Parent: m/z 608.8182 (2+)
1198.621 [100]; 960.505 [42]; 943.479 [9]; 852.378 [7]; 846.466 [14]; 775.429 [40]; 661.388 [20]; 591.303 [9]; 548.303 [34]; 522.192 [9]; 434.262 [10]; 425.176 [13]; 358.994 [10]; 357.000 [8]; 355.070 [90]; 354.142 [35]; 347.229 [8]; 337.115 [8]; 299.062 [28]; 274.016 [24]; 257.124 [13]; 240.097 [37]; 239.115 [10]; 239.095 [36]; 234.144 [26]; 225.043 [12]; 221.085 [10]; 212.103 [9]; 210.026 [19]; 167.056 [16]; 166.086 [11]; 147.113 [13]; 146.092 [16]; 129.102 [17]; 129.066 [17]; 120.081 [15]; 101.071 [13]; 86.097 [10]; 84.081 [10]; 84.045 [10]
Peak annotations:
ion	m/z
y9	960.505
y7	775.429
b2-NH3	240.097
b3-NH3	354.142
y5	548.303
y2	234.144
y6	661.388
y1-H2O	129.102
y8	846.466
b4-NH3	425.176
b2	257.124
a1	101.071
y1	147.113
immonium L/I	86.097
immonium Q-NH3	84.045
immonium K-NH3	84.081
y4	434.262
b2-H2O	239.115
y9-NH3	943.479
y3	347.229
Interpretation: QQNANINSLSK
Probability correct: 0.99
Modifications: none
Precursor error: +0.9 ppm
Backbone bonds with an ion: 9 of 10
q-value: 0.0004
Residues the ladder does not order: none

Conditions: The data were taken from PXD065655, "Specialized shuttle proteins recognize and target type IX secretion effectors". Source organism: Flavobacterium johnsoniae. Sample details: strain: CJ1827 (streptomycin-resistant derivative of ATCC 17061); material: cell lysate; medium: Casitone Yeast Extract (CYE); extract: anti-GFP co-immunoprecipitation after DSSO cross-linking. Protease used: trypsin. The experiment used Q Exactive Plus as its mass spectrometer. The software merged each recognised isotope cluster into one peak at charge 1.